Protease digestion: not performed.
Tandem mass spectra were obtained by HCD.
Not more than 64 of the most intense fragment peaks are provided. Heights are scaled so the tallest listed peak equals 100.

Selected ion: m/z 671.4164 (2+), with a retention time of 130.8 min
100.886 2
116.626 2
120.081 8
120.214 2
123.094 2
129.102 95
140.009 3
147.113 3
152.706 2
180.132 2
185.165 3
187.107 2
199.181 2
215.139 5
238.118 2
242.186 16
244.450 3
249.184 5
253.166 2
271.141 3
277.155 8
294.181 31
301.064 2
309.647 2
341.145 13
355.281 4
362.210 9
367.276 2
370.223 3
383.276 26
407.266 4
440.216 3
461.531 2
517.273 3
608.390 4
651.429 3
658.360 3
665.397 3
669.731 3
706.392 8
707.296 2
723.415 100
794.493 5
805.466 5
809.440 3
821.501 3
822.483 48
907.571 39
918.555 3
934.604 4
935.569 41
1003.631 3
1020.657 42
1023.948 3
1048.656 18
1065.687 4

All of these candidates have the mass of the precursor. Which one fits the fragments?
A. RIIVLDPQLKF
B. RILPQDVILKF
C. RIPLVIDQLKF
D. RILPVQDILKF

RILPQDVILKF, listed as B.

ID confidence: high, 99%
Peaks accounted for:
* 120.081 = immonium F
* 242.186 = int(LK)
* 253.166 = b2-NH3
* 277.155 = y2-NH3
* 294.181 = y2
* 341.145 = int(PQD)
* 355.281 = a3
* 362.210 = b6++
* 383.276 = b3
* 407.266 = y3
* 440.216 = int(PQDV)
* 608.390 = b5
* 706.392 = b6-NH3
* 723.415 = b6
* 794.493 = a7
* 805.466 = b7-NH3
* 822.483 = b7
* 907.571 = a8
* 935.569 = b8
* 1020.657 = a9
* 1048.656 = b9